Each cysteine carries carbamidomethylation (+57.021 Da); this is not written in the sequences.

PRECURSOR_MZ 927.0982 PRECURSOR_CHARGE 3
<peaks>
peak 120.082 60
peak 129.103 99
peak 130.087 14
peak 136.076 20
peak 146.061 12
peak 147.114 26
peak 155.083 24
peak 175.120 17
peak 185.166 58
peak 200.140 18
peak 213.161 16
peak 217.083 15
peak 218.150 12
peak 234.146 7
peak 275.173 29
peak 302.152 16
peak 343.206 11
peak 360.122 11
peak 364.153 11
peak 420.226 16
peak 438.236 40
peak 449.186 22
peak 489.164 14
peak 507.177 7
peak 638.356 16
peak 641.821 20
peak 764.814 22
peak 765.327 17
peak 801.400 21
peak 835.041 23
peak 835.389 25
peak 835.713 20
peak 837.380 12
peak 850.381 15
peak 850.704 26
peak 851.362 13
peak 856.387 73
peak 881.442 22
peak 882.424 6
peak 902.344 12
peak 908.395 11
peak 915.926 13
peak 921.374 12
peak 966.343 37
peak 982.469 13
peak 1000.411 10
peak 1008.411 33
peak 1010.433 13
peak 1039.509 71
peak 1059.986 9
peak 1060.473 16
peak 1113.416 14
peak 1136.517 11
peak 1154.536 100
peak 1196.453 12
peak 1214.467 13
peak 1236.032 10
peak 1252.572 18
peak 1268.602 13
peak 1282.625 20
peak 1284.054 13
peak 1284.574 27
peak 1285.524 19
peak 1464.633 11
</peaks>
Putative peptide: VIPGFM[Oxidation]CQGGDFTAKN[Deamidated]GTGGESIYGAK
ID confidence: probable, 90%
Next best: VIP[Oxidation]GFMCQGGDFTAKN[Deamidated]GTGGESIYGAK (unlikely, 10%)
Modified residues: oxidation on M6 and deamidation on N16
Mass error: +3.5 ppm
Intensity explained: 64%
Cleavages seen: 14 of 26
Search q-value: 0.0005
Protein: Peptidyl-prolyl cis-trans isomerase CYP18-4 (CYP18-4, Q42406)
Residues: 63-89
Species: Arabidopsis thaliana
Fragment annotation (first sequence): y(12) 1154.536; y(1)-18 129.103; y(25)(3+) 856.387; y(11) 1039.509; imm(F) 120.082; a(2) 185.166; y(4) 438.236; y(3) 275.173; y(1) 147.114; int. PG 155.083; int. PGFM[Oxidation] 449.186; y(9) 881.442; y(16)(2+) 801.400; y(13)(2+) 641.821; imm(Y) 136.076; y(13) 1282.625; y(2)-18 200.140; int. PGF 302.152; y(6) 638.356; y(4)-18 420.226; b(2) 213.161; int. ES 217.083; y(17)-17(2+) 850.381; y(1)-17 130.087; y(19)(2+) 915.926; y(25)(2+) 1284.054; y(10) 982.469; y(2) 218.150; int. DFT 364.153; y(12)-18 1136.517; y(21)(2+) 1059.986

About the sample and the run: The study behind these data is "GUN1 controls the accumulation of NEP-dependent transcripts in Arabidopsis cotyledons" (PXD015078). The sample material stems from Arabidopsis thaliana. The sample: strain: Col-0; genotype: wild type; material: seedlings (cotyledons); treatment: none (no lincomycin); time: 6 days after sowing; extract: soluble protein fraction. Proteins were subjected to digestion with trypsin. The mass spectrometer used for acquisition was Q Exactive.